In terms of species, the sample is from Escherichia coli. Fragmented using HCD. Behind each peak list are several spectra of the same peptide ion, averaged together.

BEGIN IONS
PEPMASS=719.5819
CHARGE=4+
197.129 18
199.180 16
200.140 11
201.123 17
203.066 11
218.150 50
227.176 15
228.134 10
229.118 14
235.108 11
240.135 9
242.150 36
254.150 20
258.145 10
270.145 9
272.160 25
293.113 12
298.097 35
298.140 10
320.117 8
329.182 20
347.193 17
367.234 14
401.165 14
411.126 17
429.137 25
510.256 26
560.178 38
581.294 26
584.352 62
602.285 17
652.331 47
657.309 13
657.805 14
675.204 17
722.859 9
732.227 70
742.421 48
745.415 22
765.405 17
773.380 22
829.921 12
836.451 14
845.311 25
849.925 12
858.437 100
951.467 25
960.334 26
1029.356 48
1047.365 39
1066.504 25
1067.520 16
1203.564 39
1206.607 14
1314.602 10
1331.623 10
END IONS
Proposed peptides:
  HC[+57.0215]MMN[+0.9840]GLDSIGLTLQHDDAIAAYEAK (secure)
Formula: C121H191N33O42S3
Theoretical neutral mass: 2874.2987 Da
Intensity explained: 78%
Bond coverage: 21 of 25
Stretches of unproven order: H1-C2, A19-I20, A25-K26
Assigned peaks: y2 +AK at 218.15, y3 +E at 347.19, y4 +Y at 510.26, y5 +A at 581.29, y6 +A at 652.33, y8 +AI at 836.45, y10 +DD at 1066.50, y11 +H at 1203.56, y11++ at 602.29, y12 +Q at 1331.62, y13++ +L at 722.86, y14++ +T at 773.38, y15++ +L at 829.92, y16++ +G at 858.44, b2 +HC[+57.0215] at 298.10, b3 +M at 429.14, b4 +M at 560.18, b5 +N[+0.9840] at 675.20, b6 +G at 732.23, b7 +L at 845.31, b8 +D at 960.33, b9 +S at 1047.37, y2-H2O at 200.14, y2-NH3 at 201.12, y3-H2O at 329.18, y12-NH3 at 1314.60, y12-H2O++ at 657.31, y12-NH3++ at 657.81, y16-NH3++ at 849.93, b3-H2O at 411.13, b9-H2O at 1029.36, internal-DS at 203.07, internal-LD at 229.12, internal-AY at 235.11, internal-SIG-H2O at 240.14, internal-LQ at 242.15, internal-GLT-H2O at 254.15, internal-SIG at 258.15, internal-GLT at 272.16, internal-YE at 293.11, internal-N[+0.9840]GLD at 401.17, y10 isotope at 1067.52